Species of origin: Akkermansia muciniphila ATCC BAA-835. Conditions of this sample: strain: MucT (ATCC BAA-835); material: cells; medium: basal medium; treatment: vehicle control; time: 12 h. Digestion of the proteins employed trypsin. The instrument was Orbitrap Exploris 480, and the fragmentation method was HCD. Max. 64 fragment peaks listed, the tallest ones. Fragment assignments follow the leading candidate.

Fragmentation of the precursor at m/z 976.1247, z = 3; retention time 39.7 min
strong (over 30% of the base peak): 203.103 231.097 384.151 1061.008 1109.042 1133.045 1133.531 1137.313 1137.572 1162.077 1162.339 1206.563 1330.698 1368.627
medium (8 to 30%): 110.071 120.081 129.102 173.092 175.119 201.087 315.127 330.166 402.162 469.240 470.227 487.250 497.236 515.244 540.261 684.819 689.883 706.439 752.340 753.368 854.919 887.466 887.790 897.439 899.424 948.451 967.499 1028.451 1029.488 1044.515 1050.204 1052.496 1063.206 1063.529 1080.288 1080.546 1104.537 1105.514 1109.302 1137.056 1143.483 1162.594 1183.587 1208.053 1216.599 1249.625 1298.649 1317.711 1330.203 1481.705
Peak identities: 120.08 = Imm-F | 173.09 = a2 | 175.12 = y1 | 201.09 = b2 | 315.13 = b3 | 384.15 = b4-H2O | 402.16 = b4 | 470.23 = internal-PKDE | 487.25 = a5 | 497.24 = b5-H2O | 515.24 = b5 | 540.26 = y4 | 684.82 = y11^2 | 752.34 = y6 | 854.92 = y14^2 | 899.42 = y7 | 1028.45 = y8 | 1052.50 = y18-NH3^2 | 1061.01 = y18^2 | 1104.54 = y19^2 | 1133.05 = y20^2 | 1143.48 = y9 | 1206.56 = y21^2 | 1368.63 = y11 | 1481.71 = y12
Top hit: AENSIFGSPEADNLLPKDEFPDYAMR [99%]
Chemical formula: C129H192N32O44S
Precursor mass error: +1.1 ppm
Explained intensity: 44%
Bond coverage: 16 of 25
Protein: Glutamate decarboxylase (Amuc_0372, B2UN99)
Protein positions: 13-38
Order not fixed by the main ion series: A1-E2, P9-D12, N13-L14, P16-K17, P21-D22, Y23-M25